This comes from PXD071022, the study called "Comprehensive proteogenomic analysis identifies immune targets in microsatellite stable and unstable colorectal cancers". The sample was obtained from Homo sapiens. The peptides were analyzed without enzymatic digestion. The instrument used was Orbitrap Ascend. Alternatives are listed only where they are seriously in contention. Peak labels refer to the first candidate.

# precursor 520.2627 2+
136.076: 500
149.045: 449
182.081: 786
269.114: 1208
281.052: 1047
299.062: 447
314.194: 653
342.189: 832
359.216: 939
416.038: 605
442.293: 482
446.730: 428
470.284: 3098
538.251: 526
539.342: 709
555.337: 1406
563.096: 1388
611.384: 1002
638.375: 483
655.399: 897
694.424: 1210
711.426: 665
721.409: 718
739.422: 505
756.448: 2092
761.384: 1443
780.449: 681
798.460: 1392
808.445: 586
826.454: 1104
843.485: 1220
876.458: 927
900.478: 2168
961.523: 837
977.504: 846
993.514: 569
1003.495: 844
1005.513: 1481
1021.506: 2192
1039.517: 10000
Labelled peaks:
- 182.081: y1 +Y
- 269.114: y2 +S
- 1039.517: prec
- 136.076: immonium Y
Interpretation: QGTTRIGGSY
Posterior probability: 0.60
Precursor neutral mass: 1038.511 Da